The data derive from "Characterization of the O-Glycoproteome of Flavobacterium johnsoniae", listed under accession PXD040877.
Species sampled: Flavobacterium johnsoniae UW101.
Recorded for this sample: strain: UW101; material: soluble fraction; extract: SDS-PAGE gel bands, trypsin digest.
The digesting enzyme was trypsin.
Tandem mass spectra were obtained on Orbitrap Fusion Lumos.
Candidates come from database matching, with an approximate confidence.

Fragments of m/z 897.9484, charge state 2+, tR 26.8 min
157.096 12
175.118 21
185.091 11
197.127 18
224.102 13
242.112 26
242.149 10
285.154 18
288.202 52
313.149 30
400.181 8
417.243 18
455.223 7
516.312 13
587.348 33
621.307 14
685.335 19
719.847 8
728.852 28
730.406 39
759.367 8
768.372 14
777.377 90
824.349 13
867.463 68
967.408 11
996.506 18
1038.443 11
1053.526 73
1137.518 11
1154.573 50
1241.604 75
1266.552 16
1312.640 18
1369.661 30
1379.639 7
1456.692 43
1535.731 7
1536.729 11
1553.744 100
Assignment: AAVPSGASTGEHE(me)AVELR [good, 90%]
PTMs: methylation on E13
Error: -4.8 ppm
Intensity explained: 91%
Bond coverage: 15 of 17
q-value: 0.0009
Source protein: Enolase (eno, A5FN12)
Protein positions: 35-52
Protein's organism: Flavobacterium johnsoniae
Assigned peaks:
ion	m/z
y(15)	1553.74
y(15)++	777.38
y(11)	1241.60
y(9)	1053.53
y(7)	867.46
y(2)	288.20
y(10)	1154.57
y(14)	1456.69
y(6)	730.41
y(5)	587.35
y(13)	1369.66
int PSGA	313.15
y(14)++	728.85
int PSG	242.11
y(1)	175.12
y(13)++	685.34
y(8)	996.51
y(3)	417.24
int VP	197.13
y(12)	1312.64
y(15)-H2O++	768.37
y(11)++	621.31
int PSG-H2O	224.10
y(4)	516.31
int PS-CO	157.10
y(15)-NH3	1536.73
int PS	185.09
b(3)	242.15
y(14)-H2O++	719.85
int PSGAS	400.18
y(15)-H2O	1535.73